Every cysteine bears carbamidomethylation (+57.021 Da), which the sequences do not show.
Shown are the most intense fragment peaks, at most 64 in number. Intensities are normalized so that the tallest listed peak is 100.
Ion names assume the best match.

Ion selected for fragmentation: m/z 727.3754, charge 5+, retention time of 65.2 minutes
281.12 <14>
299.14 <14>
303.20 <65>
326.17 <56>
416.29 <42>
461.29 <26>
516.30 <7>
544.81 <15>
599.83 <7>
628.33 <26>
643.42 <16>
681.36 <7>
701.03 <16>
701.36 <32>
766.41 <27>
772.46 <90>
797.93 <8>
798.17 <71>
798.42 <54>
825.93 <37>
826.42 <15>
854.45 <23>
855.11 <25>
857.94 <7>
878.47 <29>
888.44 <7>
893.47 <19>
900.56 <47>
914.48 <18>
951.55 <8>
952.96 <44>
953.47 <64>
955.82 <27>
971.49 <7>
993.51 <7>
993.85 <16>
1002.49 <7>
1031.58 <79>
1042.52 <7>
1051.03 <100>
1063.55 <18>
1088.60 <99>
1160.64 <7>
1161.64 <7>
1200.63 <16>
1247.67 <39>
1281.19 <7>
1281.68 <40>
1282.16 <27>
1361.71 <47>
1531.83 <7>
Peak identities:
303.20  y(3) +GVK
416.29  y(4) +L
643.42  y(6) +NI
772.46  y(7) +E
900.56  y(8) +K
1031.58  y(9) +M
516.30  y(9)++
1160.64  y(10) +E
1247.67  y(11) +S
1361.71  y(12) +N
681.36  y(12)++
1531.83  y(14) +GI
766.41  y(14)++
888.44  y(16)++ +ED
952.96  y(17)++ +E
1002.49  y(18)++ +V
1051.03  y(19)++ +P
701.03  y(19)+++
1281.19  y(23)++
854.45  y(23)+++
993.51  y(27)+++
1063.55  y(29)+++ +PL
701.36  b(19)+++
299.14  b(3)-H2O
1042.52  b(19)-H2O++
326.17  internal-PLD
461.29  internal-PLLH
628.33  internal-PLDSSK
953.47  y(17)++ isotope
993.85  y(27)+++ isotope
1161.64  y(10) isotope
Proposed peptide: NTTQPLDSSKPLLHPVEEDGINSEMKENILGVK
P(correct): 99%
Modified residues: none | Theoretical neutral mass: 3631.8403 Da | Intensity explained: 64% | Bonds covered: 17 of 32 | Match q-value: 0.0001 | Observed mass: 3631.841 Da | Order not shown by the fragments: N1-Q4, P5-L6, D7-K10, P11-H14, E18-D19, G20-I21, N28-I29, G31-K33

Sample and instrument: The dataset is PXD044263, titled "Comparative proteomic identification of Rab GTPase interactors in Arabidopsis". Sample: Arabidopsis thaliana. The sample: strain: Col-0; material: roots; treatment: naphthyl acetic acid; dose: 5 µM; time: 3 days after treatment (17 days growth); medium: 0.3x Murashige and Skoog, 1% sucrose, liquid; extract: anti-GFP co-immunoprecipitation of crosslinked microsomes. Proteolysis: trypsin. MS/MS acquired on Q Exactive.